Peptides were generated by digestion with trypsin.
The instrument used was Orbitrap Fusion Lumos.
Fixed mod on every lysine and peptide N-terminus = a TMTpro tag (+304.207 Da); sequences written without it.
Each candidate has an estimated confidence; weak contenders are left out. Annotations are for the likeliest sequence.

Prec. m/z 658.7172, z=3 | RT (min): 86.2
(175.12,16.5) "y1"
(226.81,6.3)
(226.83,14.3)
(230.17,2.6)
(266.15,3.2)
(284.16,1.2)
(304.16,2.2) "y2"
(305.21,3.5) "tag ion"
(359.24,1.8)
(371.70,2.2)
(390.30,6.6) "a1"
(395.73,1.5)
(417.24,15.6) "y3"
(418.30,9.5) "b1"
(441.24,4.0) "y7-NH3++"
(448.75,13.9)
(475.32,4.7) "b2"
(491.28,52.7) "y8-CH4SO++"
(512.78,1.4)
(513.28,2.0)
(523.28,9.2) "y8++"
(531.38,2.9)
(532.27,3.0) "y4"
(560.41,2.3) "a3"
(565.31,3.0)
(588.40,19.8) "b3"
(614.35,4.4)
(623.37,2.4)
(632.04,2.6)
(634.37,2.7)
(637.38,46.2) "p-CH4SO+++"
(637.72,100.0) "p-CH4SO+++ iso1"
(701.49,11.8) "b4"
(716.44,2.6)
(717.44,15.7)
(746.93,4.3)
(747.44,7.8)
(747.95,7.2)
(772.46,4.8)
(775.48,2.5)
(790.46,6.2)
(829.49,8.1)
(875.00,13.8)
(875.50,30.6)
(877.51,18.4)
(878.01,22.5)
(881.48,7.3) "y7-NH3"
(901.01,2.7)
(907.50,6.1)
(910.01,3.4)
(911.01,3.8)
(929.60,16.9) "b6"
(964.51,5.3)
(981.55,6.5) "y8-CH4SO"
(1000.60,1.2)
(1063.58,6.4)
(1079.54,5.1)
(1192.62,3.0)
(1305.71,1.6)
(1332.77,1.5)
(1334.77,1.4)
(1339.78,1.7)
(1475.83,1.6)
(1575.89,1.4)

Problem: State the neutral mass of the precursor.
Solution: The m/z less the proton mass (1.00728), all multiplied by 3, is 1973.130 Da.

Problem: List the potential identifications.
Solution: IGLLLDM[Oxidation]PLRDIER
Confidence in the match: confident
Competing matches: nothing close

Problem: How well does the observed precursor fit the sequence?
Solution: By calculation the m/z is 658.7174, which means an error of -0.3 ppm.

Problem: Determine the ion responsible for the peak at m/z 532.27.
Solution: For m/z 532.27, the assignment is y4: the last 4 residues (DIER), charge 1+.

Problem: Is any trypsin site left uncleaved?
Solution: The missed-cleavage count is 1, with no cut after R10.